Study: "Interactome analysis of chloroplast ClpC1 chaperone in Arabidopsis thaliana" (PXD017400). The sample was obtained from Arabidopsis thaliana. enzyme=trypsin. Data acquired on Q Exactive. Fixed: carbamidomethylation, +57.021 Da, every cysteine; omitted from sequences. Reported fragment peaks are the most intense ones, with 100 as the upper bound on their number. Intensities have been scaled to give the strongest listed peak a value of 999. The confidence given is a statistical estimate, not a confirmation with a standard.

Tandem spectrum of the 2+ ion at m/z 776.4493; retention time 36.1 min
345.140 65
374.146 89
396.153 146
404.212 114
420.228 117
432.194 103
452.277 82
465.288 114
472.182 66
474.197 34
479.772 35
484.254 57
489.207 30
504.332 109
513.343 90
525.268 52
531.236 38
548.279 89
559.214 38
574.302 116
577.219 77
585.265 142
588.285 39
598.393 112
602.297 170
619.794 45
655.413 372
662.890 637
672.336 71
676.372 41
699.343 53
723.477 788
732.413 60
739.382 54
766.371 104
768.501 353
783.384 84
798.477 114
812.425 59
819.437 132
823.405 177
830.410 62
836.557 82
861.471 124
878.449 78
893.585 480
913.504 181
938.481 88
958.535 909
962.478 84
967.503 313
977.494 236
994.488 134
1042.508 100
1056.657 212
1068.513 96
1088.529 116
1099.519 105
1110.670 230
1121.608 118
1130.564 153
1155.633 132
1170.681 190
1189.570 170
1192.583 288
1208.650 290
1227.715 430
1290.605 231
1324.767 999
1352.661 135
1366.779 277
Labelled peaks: {"513.343": "y5", "723.477": "y7 +PI", "836.557": "y8 +L", "893.585": "y9 +G", "1056.657": "y10 +Y", "1170.681": "y11 +N", "1227.715": "y12 +G", "1324.767": "y13 +P", "662.890": "y13 2+", "1121.608": "b11-NH3", "602.297": "internal-PGNYGL"}
Likeliest peptide: NIPGNYGLPIVGPIK (0.99)
Mods: none
Intensity explained: 34%
Cleavages seen: 8 of 14
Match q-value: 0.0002
Residues the ladder does not order: N1-I2, P9-I10, V11-K15